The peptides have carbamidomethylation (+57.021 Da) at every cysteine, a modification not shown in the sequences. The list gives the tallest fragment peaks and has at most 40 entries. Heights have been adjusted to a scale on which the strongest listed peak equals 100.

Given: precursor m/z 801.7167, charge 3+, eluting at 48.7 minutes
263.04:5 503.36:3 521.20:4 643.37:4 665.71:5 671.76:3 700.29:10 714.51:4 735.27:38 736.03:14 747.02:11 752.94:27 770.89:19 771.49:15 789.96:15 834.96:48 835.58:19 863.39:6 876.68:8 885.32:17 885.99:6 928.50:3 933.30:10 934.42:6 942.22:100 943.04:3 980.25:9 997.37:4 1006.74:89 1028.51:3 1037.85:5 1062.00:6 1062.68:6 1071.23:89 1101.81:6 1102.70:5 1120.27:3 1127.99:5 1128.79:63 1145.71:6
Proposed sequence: ISEN(deam)GQRDLDRIAAQTLEEDE
ID confidence: probable
Alternative assignments: ISENGQ(deam)RDLDRIAAQTLEEDE - outside chance
Modified residues: deamidation on N4
Calculated mass: 2402.1197 Da
Cleavages seen: 12 of 20
Measured neutral mass: 2402.128 Da
Annotation (first sequence):
y2 +DE	263.04
y4 +EE	521.20
y6 +TL	735.27
y7 +Q	863.39
y17^2	980.25
y18^2 +N(deam)	1037.85
y20^2 +SE	1145.71
b11^2	643.37
b12^2 +I	700.29
b14^2 +AA	770.89
b15^2 +Q	834.96
b16^2 +T	885.32
b17^2 +L	942.22
b18^2 +E	1006.74
b19^2 +E	1071.23
b20^2 +D	1128.79
b20^3	752.94
y18-H2O^2	1028.51
b16-H2O^2	876.68
b19-H2O^2	1062.00

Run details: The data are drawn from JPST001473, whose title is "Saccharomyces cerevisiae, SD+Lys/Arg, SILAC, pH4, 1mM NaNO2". The sample was taken from Saccharomyces cerevisiae. Conditions of this sample: material: whole cells; medium: SD medium pH 4.0 with arginine and lysine; time: 1 h; extract: SDS-PAGE gel slice, trypsin digest; silac mix: light untreated control and heavy 1 mM NaNO2. The peptides come from proteins digested with trypsin. The measurements used LTQ Orbitrap as the mass spectrometer and CID for fragmentation. Expect fragment mass errors of up to 0.5 m/z.